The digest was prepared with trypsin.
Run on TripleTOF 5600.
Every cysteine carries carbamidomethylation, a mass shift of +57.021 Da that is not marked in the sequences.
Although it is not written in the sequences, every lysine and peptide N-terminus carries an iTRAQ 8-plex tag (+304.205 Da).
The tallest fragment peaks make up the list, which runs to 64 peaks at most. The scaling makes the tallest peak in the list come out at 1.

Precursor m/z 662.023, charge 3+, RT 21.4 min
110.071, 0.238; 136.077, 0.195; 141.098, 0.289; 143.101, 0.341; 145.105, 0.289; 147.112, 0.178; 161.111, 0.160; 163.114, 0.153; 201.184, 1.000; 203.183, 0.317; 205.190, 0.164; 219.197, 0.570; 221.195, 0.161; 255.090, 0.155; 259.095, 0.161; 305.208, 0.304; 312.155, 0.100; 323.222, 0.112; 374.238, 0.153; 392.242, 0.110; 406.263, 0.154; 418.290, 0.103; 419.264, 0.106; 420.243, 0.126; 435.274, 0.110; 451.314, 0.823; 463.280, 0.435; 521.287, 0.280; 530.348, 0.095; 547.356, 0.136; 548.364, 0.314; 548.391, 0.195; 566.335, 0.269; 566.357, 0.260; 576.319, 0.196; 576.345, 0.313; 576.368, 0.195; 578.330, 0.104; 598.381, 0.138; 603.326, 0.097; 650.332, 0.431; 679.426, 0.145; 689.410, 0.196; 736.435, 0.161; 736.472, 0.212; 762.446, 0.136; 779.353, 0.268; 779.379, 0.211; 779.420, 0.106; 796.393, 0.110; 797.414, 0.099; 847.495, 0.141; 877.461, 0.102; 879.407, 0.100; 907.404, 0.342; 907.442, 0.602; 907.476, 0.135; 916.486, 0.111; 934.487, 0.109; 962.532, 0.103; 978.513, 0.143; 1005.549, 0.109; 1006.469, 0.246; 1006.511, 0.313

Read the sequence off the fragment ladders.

Precursor m/z 662.023, charge 3+, neutral mass 1983.047 Da.

Stepping through the y ions from the C-terminus, beginning from water plus a proton (19.018):
y1 451.314: +432.296 = K(+304.21)
y2 566.335: +115.021 = D
y3 679.426: +113.091 = L/I
From the end of the y ladder to the whole peptide (MH+): 1304.63 = an unassigned stretch

Starting from a proton (1.007), the b series reads from the N-terminus:
b1 406.263: +405.256 = T with the terminal +304.21
b2 521.287: +115.024 = D
b3 650.332: +129.045 = E
b4 779.379: +129.047 = E
b5 907.442: +128.063 = Q
b6 1006.511: +99.069 = V

b 1006.511 plus y 679.426 differs from the neutral mass plus two protons by 299.12 = an unassigned stretch

The steps fix TDEEQV<299.12>LDK, where a mass stands for residues that they leave open. Leu and Ile weigh the same, so both are written L.

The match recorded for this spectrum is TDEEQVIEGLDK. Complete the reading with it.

IEG accounts for the 299.12 gap (calc. 299.148).
Whole peptide: calculated 1983.062 Da, measured 1983.047.

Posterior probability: 99%
Fragment matches:
451.314,y1
566.335,y2
679.426,y3
406.263,b1
521.287,b2
650.332,b3
779.379,b4
907.442,b5
1006.511,b6
847.495,y5-H2O
978.513,a6